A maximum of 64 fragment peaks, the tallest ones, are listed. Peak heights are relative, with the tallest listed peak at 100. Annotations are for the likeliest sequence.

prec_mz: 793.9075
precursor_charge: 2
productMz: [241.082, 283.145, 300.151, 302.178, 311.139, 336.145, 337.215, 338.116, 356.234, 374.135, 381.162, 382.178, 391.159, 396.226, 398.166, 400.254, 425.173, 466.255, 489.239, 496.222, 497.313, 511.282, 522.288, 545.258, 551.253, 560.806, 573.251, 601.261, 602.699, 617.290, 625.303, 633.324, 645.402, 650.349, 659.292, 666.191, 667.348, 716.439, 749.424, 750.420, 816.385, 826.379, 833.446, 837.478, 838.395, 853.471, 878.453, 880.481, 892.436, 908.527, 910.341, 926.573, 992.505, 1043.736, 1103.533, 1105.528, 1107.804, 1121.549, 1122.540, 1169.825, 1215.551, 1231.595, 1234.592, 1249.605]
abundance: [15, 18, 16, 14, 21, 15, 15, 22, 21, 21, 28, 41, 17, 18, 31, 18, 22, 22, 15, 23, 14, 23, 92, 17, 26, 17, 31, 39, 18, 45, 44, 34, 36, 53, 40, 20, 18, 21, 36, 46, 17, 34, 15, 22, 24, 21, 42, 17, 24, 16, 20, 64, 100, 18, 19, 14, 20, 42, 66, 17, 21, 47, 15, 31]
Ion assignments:
y4: 522.288
y5: 650.349
y6: 749.424
y7: 878.453
y8: 992.505
y9: 1121.549
y10: 1249.605
y10++: 625.303
b7: 838.395
y5-NH3: 633.324
y9-H2O: 1103.533
y10-H2O: 1231.595
ID: (-17.03)-QLLQENEVQFLDK
Estimated probability: 99%
Other contenders: none
Modified residues: cyclisation to pyroglutamate on the N-terminus
Monoisotopic mass: 1585.7988 Da
Precursor error: +1.0 ppm
Explained intensity: 31%
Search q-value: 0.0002
Precursor neutral mass: 1585.800 Da
Order taken from the database: Q1-L3, F10-K13

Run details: Sample: Homo sapiens. Cleavage enzyme: trypsin. Tandem mass spectra were obtained on timsTOF Pro. The peak lists were processed by MaxQuant, which moves fragments of known charge to their 1+ m/z.